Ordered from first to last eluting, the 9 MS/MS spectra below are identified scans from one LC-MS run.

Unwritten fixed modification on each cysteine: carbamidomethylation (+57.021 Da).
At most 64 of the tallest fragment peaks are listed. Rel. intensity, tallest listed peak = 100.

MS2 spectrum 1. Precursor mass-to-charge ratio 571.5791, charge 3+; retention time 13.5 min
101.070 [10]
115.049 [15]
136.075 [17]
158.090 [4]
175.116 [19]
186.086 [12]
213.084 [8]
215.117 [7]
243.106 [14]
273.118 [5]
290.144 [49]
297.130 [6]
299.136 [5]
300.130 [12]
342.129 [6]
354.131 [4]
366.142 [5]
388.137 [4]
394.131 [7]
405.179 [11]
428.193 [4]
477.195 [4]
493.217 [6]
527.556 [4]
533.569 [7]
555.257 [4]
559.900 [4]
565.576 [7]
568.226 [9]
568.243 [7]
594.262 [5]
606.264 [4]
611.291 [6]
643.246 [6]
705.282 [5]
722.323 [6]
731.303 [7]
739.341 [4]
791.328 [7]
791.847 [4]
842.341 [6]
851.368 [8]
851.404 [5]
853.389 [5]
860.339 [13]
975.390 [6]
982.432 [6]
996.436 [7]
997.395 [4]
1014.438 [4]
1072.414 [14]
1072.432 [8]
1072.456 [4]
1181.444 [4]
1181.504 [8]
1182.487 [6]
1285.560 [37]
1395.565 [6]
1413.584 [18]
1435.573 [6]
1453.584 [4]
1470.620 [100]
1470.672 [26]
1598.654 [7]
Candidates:
#1 GGQGQGRPDEYYDDR - near certain, 99%
Ions assigned: [(101.070, "immonium Q"), (115.049, "b2"), (136.075, "immonium Y"), (158.090, "y1-NH3"), (175.116, "y1"), (186.086, "internal GQ"), (213.084, "internal PD"), (215.117, "a3"), (243.106, "b3"), (273.118, "y2-NH3"), (290.144, "y2"), (300.130, "b4"), (342.129, "internal PDE"), (405.179, "y3"), (428.193, "b5"), (565.576, "precursor-H2O³⁺"), (568.243, "y4"), (606.264, "y9-NH3²⁺"), (731.303, "y5"), (791.328, "y13-NH3²⁺"), (842.341, "y6-H2O"), (853.389, "b9"), (860.339, "y6"), (982.432, "b10"), (1072.414, "y8"), (1285.560, "y10"), (1395.565, "y11-H2O"), (1413.584, "y11"), (1453.584, "y12-NH3"), (1470.620, "y12"), (1598.654, "y13")]

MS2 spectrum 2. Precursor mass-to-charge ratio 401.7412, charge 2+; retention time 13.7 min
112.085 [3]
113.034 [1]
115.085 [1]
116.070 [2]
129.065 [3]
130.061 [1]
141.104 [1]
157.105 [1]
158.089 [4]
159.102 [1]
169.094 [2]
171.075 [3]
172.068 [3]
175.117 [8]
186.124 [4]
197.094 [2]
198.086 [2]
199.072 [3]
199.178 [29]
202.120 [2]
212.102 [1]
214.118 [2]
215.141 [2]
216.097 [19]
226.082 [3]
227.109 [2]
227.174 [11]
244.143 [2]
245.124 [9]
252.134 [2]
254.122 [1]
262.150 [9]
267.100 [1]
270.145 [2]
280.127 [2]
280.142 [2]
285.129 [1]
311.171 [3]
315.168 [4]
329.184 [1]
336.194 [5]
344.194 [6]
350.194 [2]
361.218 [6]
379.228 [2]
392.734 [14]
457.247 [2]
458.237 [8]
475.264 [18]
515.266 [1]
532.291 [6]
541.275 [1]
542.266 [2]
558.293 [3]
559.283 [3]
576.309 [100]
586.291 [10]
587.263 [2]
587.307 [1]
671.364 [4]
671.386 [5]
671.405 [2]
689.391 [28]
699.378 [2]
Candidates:
#1 LLTNVSR - near certain, 99%
Ions assigned: [(112.085, "immonium R-NH3"), (158.089, "y1-NH3"), (175.117, "y1"), (186.124, "internal NV-CO"), (198.086, "internal TN-H2O"), (199.178, "a2"), (214.118, "internal NV"), (216.097, "internal TN"), (227.174, "b2"), (244.143, "y2-H2O"), (245.124, "y2-NH3"), (262.150, "y2"), (280.142, "y5-NH3²⁺"), (315.168, "internal TNV"), (336.194, "y6-H2O²⁺"), (344.194, "y3-NH3"), (361.218, "y3"), (392.734, "precursor-H2O²⁺"), (457.247, "y4-H2O"), (458.237, "y4-NH3"), (475.264, "y4"), (558.293, "y5-H2O"), (559.283, "y5-NH3"), (576.309, "y5"), (671.386, "y6-H2O"), (689.391, "y6")]

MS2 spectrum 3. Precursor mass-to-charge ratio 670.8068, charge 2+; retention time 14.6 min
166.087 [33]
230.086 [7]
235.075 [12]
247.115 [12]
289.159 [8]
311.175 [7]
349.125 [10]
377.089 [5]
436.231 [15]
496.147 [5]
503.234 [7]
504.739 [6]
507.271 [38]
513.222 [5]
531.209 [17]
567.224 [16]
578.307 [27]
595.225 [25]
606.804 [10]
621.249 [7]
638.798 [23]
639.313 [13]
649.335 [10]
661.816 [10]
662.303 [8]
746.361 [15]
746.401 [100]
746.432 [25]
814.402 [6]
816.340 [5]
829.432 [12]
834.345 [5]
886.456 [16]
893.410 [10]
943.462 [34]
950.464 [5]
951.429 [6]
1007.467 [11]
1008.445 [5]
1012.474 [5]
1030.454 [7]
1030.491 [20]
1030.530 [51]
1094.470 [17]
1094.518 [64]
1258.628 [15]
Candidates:
#1 VM[Oxidation]SGGM[Oxidation]PAAAFGGR - near certain, 99%
Ions assigned: [(235.075, "internal M[Oxidation]S"), (247.115, "b2"), (289.159, "y3"), (311.175, "internal PAAA"), (436.231, "y4"), (507.271, "y5"), (578.307, "y6"), (595.225, "b6"), (649.335, "y7"), (661.816, "precursor-H2O²⁺"), (662.303, "precursor-NH3²⁺"), (746.401, "y8"), (816.340, "b9-H2O"), (829.432, "y9-CH4SO"), (834.345, "b9"), (886.456, "y10-CH4SO"), (950.464, "y10"), (1007.467, "y11"), (1094.518, "y12")]

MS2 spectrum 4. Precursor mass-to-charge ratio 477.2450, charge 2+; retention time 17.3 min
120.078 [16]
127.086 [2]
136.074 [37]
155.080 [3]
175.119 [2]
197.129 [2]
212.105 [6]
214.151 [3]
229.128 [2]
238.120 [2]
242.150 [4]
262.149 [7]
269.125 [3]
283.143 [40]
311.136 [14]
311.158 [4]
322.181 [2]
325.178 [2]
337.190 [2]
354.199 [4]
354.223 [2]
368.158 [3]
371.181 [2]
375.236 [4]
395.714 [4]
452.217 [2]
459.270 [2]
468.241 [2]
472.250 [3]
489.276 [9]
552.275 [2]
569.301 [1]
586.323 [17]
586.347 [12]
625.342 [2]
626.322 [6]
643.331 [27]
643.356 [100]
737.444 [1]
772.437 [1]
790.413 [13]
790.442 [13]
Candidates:
#1 YFGPNLSR - near certain, 99%
Ions assigned: [(120.078, "immonium F"), (127.086, "internal GP-CO"), (136.074, "immonium Y"), (155.080, "internal GP"), (175.119, "y1"), (262.149, "y2"), (269.125, "internal GPN"), (283.143, "a2"), (311.136, "b2"), (322.181, "y6²⁺"), (368.158, "b3"), (375.236, "y3"), (395.714, "y7²⁺"), (468.241, "precursor-H2O²⁺"), (472.250, "y4-NH3"), (489.276, "y4"), (569.301, "y5-NH3"), (586.323, "y5"), (625.342, "y6-H2O"), (626.322, "y6-NH3"), (643.356, "y6"), (790.413, "y7")]

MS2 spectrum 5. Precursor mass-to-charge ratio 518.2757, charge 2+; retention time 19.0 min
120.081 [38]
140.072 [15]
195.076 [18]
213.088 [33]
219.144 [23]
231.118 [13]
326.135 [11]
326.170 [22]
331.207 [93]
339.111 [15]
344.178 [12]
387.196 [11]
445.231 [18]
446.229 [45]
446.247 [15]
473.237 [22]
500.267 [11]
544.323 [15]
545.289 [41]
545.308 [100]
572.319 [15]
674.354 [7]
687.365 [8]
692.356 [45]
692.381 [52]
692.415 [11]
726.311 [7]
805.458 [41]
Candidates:
#1 ETLFVDGVR - near certain, 99%
Ions assigned: [(120.081, "immonium F"), (213.088, "b2-H2O"), (326.170, "b3-H2O"), (331.207, "y3"), (344.178, "b3"), (446.229, "y4"), (473.237, "b4-H2O"), (545.308, "y5"), (572.319, "b5-H2O"), (674.354, "y6-H2O"), (692.381, "y6"), (805.458, "y7")]

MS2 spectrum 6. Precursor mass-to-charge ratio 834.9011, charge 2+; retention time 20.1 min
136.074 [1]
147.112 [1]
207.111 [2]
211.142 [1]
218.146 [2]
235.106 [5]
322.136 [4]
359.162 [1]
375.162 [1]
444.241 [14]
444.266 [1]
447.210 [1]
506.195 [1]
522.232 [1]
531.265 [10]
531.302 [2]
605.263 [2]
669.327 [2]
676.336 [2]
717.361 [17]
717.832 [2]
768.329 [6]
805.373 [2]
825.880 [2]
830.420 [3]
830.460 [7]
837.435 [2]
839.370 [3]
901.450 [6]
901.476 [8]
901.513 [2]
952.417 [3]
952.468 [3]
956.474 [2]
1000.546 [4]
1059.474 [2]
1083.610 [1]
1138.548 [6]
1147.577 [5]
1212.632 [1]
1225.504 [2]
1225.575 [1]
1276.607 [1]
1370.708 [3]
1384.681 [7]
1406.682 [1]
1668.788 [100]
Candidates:
#1 YASAEM[Oxidation]VAIWSPEAK - near certain, 99%
Ions assigned: [(136.074, "immonium Y"), (147.112, "y1"), (207.111, "a2"), (218.146, "y2"), (235.106, "b2"), (322.136, "b3"), (375.162, "b4-H2O"), (444.241, "y4"), (717.361, "y6"), (768.329, "b7"), (825.880, "precursor-H2O²⁺"), (839.370, "b8"), (901.476, "y8"), (1000.546, "y9"), (1147.577, "y10"), (1225.575, "b11"), (1276.607, "y11"), (1668.788, "precursor")]

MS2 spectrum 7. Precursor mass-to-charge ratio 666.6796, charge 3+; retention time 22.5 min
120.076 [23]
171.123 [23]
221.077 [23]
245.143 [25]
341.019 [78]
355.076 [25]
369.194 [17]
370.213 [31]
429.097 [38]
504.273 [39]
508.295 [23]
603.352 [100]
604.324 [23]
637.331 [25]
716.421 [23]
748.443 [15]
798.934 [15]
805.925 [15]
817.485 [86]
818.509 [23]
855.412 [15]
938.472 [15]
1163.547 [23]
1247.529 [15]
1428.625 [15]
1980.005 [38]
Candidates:
#1 VAAQAFSSFNSATLVTVER - very likely, 90%
Ions assigned: [(370.213, "b4"), (504.273, "y4"), (603.352, "y5"), (716.421, "y6"), (805.925, "y15-H2O²⁺"), (817.485, "y7"), (1163.547, "b12-H2O")]

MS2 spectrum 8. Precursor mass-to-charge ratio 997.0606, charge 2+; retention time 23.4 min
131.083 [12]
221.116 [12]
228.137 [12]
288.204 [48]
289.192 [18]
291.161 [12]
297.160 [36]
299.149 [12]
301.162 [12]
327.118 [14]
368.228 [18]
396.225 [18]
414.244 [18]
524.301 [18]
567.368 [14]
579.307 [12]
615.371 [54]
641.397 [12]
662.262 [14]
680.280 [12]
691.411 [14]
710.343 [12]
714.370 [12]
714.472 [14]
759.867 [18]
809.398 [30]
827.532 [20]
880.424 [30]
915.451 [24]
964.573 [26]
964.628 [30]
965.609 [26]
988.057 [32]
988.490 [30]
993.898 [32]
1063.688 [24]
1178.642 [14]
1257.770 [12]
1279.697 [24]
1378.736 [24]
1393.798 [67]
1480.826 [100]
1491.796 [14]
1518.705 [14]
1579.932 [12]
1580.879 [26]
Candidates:
#1 AGVSVVSGGTDVHLVLVDLR - very likely, 90%
Ions assigned: [(228.137, "b3"), (288.204, "y2"), (297.160, "b4-H2O"), (396.225, "b5-H2O"), (615.371, "y5"), (714.370, "b9"), (827.532, "y7"), (988.057, "precursor-H2O²⁺"), (1378.736, "b15"), (1393.798, "y13"), (1480.826, "y14"), (1491.796, "b16")]

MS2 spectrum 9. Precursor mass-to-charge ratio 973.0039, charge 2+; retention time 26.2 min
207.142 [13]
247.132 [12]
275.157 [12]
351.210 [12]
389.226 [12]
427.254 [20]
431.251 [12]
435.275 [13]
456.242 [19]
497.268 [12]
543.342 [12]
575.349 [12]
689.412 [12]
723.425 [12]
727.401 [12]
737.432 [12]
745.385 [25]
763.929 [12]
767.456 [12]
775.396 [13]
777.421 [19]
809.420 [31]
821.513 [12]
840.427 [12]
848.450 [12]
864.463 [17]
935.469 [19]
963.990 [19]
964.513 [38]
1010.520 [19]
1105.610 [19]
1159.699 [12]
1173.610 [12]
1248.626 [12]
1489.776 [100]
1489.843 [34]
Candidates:
#1 EVVQPGTEGLASLVDAFGR - very likely, 90%
Ions assigned: [(456.242, "b4"), (745.385, "y15²⁺"), (777.421, "y7"), (809.420, "y16²⁺"), (840.427, "b8"), (864.463, "y8"), (963.990, "precursor-H2O²⁺"), (964.513, "precursor-NH3²⁺"), (1010.520, "b10"), (1105.610, "y11"), (1489.776, "y15")]

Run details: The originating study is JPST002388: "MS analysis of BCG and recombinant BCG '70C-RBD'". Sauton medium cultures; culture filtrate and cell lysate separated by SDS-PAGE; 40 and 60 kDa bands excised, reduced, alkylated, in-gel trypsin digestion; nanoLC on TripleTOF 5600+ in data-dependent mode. Experimental condition: organism: Mycobacterium bovis BCG; medium: Sauton medium; extract: SDS-PAGE gel band, in-gel trypsin digest. Enzymatic digestion was performed using trypsin. These spectra were measured on TripleTOF 5600.